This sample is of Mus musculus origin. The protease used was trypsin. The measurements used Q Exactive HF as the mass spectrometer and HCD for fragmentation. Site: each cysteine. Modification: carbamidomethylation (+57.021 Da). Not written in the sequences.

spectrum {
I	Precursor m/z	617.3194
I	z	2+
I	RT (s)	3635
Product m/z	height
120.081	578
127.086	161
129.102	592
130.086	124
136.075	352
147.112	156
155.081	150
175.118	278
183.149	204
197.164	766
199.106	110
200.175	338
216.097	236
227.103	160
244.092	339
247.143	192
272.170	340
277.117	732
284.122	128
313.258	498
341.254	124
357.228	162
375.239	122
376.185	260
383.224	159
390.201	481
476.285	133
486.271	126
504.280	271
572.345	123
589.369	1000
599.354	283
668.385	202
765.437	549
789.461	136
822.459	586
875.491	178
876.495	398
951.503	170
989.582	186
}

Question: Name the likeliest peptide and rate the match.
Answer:
1. AGGPEGPPWLPR (firm)

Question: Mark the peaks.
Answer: 822.459 [y7]; 765.437 [y6]; 272.170 [y2]; 175.118 [y1]; 668.385 [y5]; 951.503 [y8]; 383.224 [y6(2+)]

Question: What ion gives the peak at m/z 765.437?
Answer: The peak at m/z 765.437 is the ion y6, which here means the last 6 residues (PPWLPR), charge 1+.

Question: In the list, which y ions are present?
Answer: y1, y2, y5, y6, y7 and y8.

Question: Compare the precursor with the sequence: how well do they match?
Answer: Theory gives m/z 617.3224; the error is then -4.8 ppm.